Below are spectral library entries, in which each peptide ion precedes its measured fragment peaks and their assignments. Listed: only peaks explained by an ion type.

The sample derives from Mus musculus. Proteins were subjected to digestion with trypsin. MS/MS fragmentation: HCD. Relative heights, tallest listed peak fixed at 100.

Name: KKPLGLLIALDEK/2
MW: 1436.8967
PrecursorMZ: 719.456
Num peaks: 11
129.102 100 y1-18
130.086 19 y1-17
147.112 37 y1
257.196 26 b2
258.141 14 y2-18
276.155 20 y2
575.303 12 y5
591.360 15 y11^2+
655.413 15 y12^2+
971.578 17 y9
1181.712 61 y11
Reliability: confident, 99%

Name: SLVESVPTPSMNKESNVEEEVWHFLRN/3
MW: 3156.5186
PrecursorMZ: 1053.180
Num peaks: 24
229.118 12 int. VE
300.192 16 b3
429.234 9 b4
498.255 22 b5-18
516.268 12 b5
549.316 9 y4
597.326 16 b6-18
686.375 12 y5
872.450 15 y6
1100.549 10 y8
1164.538 11 y19-17^2+
1173.057 32 y19^2+
1215.081 7 y20-17^2+
1224.586 7 b12-18
1229.591 12 y9
1263.103 11 y21-18^2+
1263.598 35 y21-17^2+
1272.104 100 y21^2+
1356.666 7 y23-17^2+
1358.651 13 y10
1365.152 11 y23^2+
1457.696 8 y11
1658.775 9 y13
1787.839 7 y14
Reliability: confident, 99%

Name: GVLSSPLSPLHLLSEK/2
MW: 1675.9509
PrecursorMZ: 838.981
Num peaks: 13
129.102 89 a2
130.086 30 y1-17
147.113 57 y1
157.097 36 b2
258.144 33 y2-18
270.182 36 b3
363.185 22 y3
617.367 47 y11^2+
936.556 53 y8
1023.580 38 y9
1233.719 100 y11
1320.762 25 y12
1407.780 31 y13
Reliability: confident, 99%